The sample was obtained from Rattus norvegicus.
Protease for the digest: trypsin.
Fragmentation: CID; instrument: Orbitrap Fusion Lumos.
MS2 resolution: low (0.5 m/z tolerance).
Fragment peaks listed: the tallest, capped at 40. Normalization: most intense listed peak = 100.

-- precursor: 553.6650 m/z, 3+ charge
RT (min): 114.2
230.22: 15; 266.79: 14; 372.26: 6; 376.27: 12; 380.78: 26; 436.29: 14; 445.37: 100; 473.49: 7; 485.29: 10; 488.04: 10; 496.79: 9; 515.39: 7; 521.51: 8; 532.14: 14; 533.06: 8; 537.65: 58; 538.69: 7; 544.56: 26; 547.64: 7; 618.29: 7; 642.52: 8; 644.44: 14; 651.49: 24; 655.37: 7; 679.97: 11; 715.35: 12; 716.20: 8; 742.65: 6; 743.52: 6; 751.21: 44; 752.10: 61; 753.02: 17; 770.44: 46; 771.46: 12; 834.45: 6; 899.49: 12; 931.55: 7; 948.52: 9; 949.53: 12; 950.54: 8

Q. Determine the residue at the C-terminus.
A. That is lysine (K).

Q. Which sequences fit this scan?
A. [TMT6plex]-AALAVDEVERK[TMT6plex] - confident, 99%

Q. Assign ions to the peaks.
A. 266.79: y2++, 372.26: b2, 376.27: y1, 380.78: y4++, 436.29: y5-H2O++, 445.37: y5++, 485.29: b3, 515.39: y2-NH3, 547.64: prec-H2O+++, 642.52: b10++, 644.44: y9++ or y3-NH3, 655.37: b5, 679.97: y10++, 770.44: b6, 771.46: b6 13C, 899.49: b7

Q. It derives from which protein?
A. Eukaryotic translation initiation factor 4 gamma 1 (Eif4g1, D3ZU13), residues 1234 to 1244 (not unique: other genes encoding it, 2).